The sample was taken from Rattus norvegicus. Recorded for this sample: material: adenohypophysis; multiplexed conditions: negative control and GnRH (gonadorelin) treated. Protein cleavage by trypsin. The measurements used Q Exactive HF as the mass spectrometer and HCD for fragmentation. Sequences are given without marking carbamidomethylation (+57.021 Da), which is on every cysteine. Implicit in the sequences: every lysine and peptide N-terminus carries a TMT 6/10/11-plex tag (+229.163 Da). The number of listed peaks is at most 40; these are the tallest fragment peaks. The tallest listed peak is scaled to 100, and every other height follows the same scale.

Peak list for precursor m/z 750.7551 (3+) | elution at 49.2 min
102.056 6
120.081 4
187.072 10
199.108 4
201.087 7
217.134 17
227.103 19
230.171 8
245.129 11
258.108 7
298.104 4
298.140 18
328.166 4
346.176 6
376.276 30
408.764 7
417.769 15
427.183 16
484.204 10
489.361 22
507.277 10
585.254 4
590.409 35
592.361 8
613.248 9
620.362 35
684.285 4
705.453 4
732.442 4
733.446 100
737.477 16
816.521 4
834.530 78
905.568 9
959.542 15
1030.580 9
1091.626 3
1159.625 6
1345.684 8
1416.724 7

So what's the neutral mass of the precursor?
2249.243 Da [(m/z − 1.00728) × 3].

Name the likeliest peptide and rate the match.
YNILPEAEGEAPFTLK [confident]

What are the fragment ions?
- y1, 376.28
- y2, 489.36
- y3, 590.41
- y4, 737.48
- y5, 834.53
- y5(2+), 417.77
- y6, 905.57
- y8, 1091.63
- b2, 507.28
- b3, 620.36
- b4, 733.45
- b6, 959.54
- b7, 1030.58
- b8, 1159.63
- b10, 1345.68
- b11, 1416.72
- y5-H2O, 816.52
- y5-H2O(2+), 408.76
- a3, 592.36
- a4, 705.45
- int EG, 187.07
- int PE-CO, 199.11
- int EA, 201.09
- int PF-CO, 217.13
- int PE, 227.10
- int PF, 245.13
- int AEG, 258.11
- int PEA, 298.14
- int PFT-H2O, 328.17
- int PFT, 346.18
- int PEAE, 427.18
- int PEAEG, 484.20
- int PEAEGE, 613.25
- imm(E), 102.06
- imm(F), 120.08
- whole tag, 230.17

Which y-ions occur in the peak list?
y1, y2, y3, y4, y5, y6 and y8.

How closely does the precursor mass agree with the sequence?
theoretical_mz=750.7523; error=+3.8 ppm.

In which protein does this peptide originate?
Alpha-1-macroglobulin (A1m, Q63041), residues 1353 to 1368 (not unique: other genes encoding it, 1).